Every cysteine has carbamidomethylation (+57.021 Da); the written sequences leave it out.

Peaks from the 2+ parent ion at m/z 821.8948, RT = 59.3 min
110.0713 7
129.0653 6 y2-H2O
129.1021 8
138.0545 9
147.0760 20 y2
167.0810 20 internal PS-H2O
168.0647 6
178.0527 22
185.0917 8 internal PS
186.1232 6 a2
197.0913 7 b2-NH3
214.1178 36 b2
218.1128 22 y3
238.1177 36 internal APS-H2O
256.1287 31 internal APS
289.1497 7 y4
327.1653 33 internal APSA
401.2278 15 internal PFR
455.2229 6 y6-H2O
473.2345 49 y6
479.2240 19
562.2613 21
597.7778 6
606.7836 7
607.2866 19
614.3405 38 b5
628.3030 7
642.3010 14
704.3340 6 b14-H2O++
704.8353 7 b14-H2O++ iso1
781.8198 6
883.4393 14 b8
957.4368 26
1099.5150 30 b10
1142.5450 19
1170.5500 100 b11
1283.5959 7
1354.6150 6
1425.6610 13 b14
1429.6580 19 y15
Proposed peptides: {"VNPFRPGDSEAPSAAGA": "confident"}
Mods: none | Formula: C70H107N21O25 | Share of listed intensity explained: 72% | Backbone bonds with an ion: 8 of 16 | Protein: Zyxin (ZYX, F7DZB2) | Observed mass: 1641.775 Da | Termini: one end was not made by the enzyme | Order not fixed by the main ion series: V1-N2, P3-R5, P6-D8, S9-E10, P12-S13, G16-A17

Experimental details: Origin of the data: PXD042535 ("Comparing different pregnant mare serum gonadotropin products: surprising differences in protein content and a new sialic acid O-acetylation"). Sample origin: Equus caballus. Conditions of this sample: material: pregnant mare serum gonadotropin product; product: company D. Peptides were generated by digestion with trypsin. Tandem mass spectra were obtained on Q Exactive.